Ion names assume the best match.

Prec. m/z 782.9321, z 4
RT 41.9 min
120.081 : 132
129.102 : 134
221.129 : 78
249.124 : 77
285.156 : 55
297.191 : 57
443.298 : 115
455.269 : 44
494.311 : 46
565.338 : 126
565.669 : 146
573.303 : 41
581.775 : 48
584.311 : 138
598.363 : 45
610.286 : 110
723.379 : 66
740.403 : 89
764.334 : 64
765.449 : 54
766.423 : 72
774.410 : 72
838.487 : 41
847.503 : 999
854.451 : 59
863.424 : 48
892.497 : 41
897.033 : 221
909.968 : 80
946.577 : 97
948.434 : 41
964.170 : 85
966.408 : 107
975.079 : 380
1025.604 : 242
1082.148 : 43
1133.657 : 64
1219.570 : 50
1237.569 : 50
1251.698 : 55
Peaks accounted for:
mz,ion
120.081,imm. F
129.102,y1-H2O
221.129,a2
249.124,b2
285.156,int ANV
297.191,int PAK
443.298,y4
565.338,y16^3+
565.669,y16^3+ iso1
598.363,y17^3+
764.334,b7
838.487,y16-H2O^2+
847.503,y16^2+
863.424,b8
897.033,y17^2+
946.577,y18^2+
966.408,b9
975.079,y19^2+
1025.604,y20^2+
1082.148,y21^2+
1133.657,y22^2+
1219.570,b12-H2O
1237.569,b12
Ranking:
1. FTATDLDVCITGVVPANVLREGTVTLPAKK: 0.90
Calculated mass: 3127.6951 Da; Error: +1.3 ppm; Share of listed intensity explained: 75%; Taxon: Akkermansia muciniphila; Stretches of unproven order: F1-T2, A3-D7, P15-L26, P27-K30

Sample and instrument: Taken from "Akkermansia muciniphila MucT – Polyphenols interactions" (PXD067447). Biological source: Akkermansia muciniphila ATCC BAA-835. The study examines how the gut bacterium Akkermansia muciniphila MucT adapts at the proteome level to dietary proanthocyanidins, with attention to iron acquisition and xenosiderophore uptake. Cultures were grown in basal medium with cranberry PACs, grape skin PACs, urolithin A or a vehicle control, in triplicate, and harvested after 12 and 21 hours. Experimental condition: strain: MucT (ATCC BAA-835); material: cells; medium: basal medium; treatment: vehicle control; time: 12 h. Proteolysis was carried out with trypsin. MS instrument: Orbitrap Exploris 480 | fragmentation: HCD.